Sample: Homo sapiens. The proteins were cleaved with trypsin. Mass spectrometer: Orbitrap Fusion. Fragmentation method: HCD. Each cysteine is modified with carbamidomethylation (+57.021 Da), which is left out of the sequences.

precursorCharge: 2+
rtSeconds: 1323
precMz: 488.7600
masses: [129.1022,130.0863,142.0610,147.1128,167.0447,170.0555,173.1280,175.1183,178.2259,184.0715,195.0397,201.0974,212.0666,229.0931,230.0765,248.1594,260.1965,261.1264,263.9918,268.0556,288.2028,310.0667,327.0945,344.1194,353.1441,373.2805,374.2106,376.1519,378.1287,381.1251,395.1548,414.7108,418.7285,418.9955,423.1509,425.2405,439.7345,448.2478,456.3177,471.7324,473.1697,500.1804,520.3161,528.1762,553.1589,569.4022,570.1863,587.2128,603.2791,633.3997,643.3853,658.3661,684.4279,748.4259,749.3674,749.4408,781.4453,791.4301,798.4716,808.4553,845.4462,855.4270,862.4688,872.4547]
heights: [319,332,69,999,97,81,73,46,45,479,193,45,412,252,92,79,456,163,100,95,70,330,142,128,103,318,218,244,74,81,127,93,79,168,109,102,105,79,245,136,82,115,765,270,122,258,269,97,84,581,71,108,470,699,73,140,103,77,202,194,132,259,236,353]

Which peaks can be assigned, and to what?
129.1022 y(1)-H2O
130.0863 y(1)-NH3
147.1128 y(1)
201.0974 a(2)
212.0666 b(2)-NH3
229.0931 b(2)
230.0765 int. ND
260.1965 y(2)
261.1264 int. IM(ox)
327.0945 b(3)-NH3
344.1194 b(3)
373.2805 y(3)
374.2106 int. IM(ox)L
376.1519 int. DIM(ox)
456.3177 y(4)-CH4SO
520.3161 y(4)
569.4022 y(5)-CH4SO
587.2128 b(5)-NH3
633.3997 y(5)
684.4279 y(6)-CH4SO
748.4259 y(6)
798.4716 y(7)-CH4SO
845.4462 y(7)-NH3
862.4688 y(7)

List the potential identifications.
NNDIM(ox)LIK, 99%